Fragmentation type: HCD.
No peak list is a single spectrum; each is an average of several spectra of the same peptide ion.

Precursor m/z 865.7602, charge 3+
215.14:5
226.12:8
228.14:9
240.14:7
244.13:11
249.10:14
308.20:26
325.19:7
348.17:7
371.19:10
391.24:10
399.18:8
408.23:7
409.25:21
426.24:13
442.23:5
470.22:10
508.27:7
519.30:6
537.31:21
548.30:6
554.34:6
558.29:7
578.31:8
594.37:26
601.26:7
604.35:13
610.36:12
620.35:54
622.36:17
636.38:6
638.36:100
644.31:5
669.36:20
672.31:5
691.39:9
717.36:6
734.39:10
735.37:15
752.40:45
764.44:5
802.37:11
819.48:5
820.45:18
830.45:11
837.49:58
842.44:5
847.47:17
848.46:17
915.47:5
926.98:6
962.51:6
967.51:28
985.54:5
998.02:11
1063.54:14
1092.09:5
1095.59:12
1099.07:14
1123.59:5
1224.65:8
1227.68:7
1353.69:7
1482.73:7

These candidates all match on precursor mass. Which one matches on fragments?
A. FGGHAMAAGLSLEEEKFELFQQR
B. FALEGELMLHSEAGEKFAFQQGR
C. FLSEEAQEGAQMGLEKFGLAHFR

Select A (FGGHAMAAGLSLEEEKFELFQQR). b and y ions that find a matching peak: 18 for A, 1 for B and 2 for C.

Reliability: 0.99
Peak identities:
371.19: a4
399.18: b4
442.23: a5
470.22: b5
548.30: y8++
578.31: y4
601.26: b6
644.31: a7
672.31: b7
691.39: y5
820.45: y6
926.98: y15++
962.51: y16++
967.51: y7
998.02: y17++
1063.54: y18++
1095.59: y8
1099.07: y19++
1224.65: y9
1353.69: y10
1482.73: y11